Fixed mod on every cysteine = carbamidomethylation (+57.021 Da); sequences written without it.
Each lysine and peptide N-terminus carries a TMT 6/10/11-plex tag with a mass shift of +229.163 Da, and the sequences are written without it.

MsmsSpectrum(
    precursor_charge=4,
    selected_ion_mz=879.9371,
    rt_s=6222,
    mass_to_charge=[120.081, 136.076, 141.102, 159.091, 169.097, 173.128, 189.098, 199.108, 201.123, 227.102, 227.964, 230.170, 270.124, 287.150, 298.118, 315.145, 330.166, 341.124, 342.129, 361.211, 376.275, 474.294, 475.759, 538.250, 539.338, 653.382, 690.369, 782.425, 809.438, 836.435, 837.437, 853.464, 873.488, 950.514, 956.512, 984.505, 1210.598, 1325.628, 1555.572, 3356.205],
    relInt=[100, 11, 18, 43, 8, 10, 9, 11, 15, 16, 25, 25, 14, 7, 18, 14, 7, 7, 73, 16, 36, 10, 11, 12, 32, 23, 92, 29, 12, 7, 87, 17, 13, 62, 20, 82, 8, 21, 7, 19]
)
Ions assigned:
mz,ion
120.081,immonium F
136.076,immonium Y
141.102,int(PA-CO)
159.091,immonium W
169.097,int(PA)
173.128,int(TV-CO)
199.108,int(PE-CO)
201.123,int(TV)
227.102,int(PE)
230.170,intact tag
287.150,int(WQ-CO)
315.145,int(WQ)
330.166,int(ITD)
342.129,int(PED)
361.211,b1
376.275,y1
474.294,b2
475.759,y6^2
539.338,y2
653.382,y3
690.369,b4
782.425,y4
809.438,a5
836.435,y5-NH3
837.437,b5
853.464,y5
950.514,y6
956.512,a6
984.505,b6
1210.598,b8
1325.628,b9
Suggested sequence: MITDFFPEDITVEWQWNGQPAENYK
How sure: 99%
Error: +2.3 ppm; Intensity explained: 88%; Backbone bonds with an ion: 13 of 24; Peptide ends: one end was not made by the enzyme; Order taken from the database: T3-D4, P7-E8, I10-Q19

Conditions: The analysed material came from Drosophila melanogaster. The study asks how the Cul4-DDB1 substrate receptor BRWD3 controls H3K4 methylation in Drosophila. Anti-HA immunoprecipitates from embryos expressing BRWD3-HA and from Oregon-R control embryos (three biological replicates each) were TMT-labelled, pooled and analysed together to find BRWD3 interactors. Recorded for this sample: material: embryos; time: 18-24 h after egg laying; extract: anti-HA immunoprecipitation; mixed conditions: BRWD3-HA IP and Oregon-R control IP, 3 replicates each. Enzymatic digestion was performed using trypsin. Instrument used: Orbitrap Fusion. Fragmentation used: HCD.